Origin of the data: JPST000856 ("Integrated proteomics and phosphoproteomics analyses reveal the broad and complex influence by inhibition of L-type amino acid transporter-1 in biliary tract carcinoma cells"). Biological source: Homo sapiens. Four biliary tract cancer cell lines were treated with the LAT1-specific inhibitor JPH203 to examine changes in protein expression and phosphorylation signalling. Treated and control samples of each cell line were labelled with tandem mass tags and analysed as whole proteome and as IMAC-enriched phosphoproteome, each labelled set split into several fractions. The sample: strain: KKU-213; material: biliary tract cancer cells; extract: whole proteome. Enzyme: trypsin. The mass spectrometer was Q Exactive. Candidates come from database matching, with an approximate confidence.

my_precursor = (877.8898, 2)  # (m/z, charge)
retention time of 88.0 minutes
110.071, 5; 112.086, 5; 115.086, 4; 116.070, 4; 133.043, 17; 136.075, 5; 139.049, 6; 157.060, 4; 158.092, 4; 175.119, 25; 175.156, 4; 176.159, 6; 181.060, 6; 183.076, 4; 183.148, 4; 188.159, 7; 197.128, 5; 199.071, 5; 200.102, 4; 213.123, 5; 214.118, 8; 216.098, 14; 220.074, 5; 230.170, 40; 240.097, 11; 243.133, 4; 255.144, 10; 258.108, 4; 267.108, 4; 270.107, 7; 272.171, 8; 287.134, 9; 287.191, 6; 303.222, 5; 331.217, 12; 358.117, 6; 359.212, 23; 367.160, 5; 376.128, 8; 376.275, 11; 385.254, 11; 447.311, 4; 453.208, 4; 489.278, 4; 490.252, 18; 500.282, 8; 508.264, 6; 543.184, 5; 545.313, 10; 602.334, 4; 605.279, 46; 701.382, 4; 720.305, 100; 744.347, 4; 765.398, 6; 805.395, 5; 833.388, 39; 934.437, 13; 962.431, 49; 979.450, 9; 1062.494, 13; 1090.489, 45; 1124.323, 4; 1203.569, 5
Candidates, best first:
- [TMT6plex]-EMN[Deamidated]DIEQIC[Carbamidomethyl]SQAS, 0.99
Modified residues: a TMT 6/10/11-plex tag on the N-terminus, deamidation on N3 and carbamidomethylation on C9
Formula: C67[13C]4H116N17[15N]O29S2
Mass error: -2.9 ppm
Intensity explained: 65%
Bonds covered: 8 of 12
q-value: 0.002
Species: Homo sapiens
Fragment annotation: 359.212 b1 | 490.252 b2 | 605.279 b3 | 720.305 b4 | 833.388 b5 | 962.431 b6 | 1090.489 b7 | 1203.569 b8 | 287.134 y3-18 | 331.217 a1 | 805.395 a5 | 934.437 a6 | 1062.494 a7 | 200.102 int(QA) | 216.098 int(SQ) | 240.097 int(EQ-18) | 243.133 int(IE) | 258.108 int(EQ) | 358.117 int(C[Carbamidomethyl]SQ-18) | 376.128 int(C[Carbamidomethyl]SQ) | 133.043 imm C(cam) | 230.170 tag ion